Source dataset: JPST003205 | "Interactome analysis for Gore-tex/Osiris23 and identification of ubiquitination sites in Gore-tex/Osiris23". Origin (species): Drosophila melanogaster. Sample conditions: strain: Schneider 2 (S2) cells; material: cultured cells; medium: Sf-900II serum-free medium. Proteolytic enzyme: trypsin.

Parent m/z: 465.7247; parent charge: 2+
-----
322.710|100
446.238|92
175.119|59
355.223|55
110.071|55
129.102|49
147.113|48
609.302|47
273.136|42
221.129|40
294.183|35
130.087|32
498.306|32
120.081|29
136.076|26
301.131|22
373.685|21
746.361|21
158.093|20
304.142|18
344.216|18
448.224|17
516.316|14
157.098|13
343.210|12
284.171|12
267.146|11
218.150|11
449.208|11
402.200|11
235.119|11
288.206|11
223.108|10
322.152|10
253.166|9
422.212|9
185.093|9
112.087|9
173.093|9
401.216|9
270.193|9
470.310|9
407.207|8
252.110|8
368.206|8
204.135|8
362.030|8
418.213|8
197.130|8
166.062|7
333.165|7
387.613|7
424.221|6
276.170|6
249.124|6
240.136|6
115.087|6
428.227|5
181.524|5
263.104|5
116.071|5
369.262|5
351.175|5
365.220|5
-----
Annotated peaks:
mz,ion
175.119,y1
446.238,y4
609.302,y5
746.361,y6
373.685,y6++
422.212,y7++
185.093,b2
322.152,b3
158.093,y1-NH3
428.227,y4-H2O
304.142,b3-H2O
157.098,a2
110.071,imm(H)
112.087,imm(R-NH3)
136.076,imm(Y)
First choice: SPHYPSSR (good)
Modifications: none
Molecular formula: C40H59N13O13
Calculated monoisotopic mass: 929.4355 Da
Precursor mass error: -0.7 ppm
Explained intensity: 34%
Cleavages seen: 5 of 7
Source protein: 26-29kD-proteinase (CtsK1, Q9V3U6)
Position in protein: 158-165
Observed mass: 929.435 Da
Residues whose order the peaks leave open: P5-S7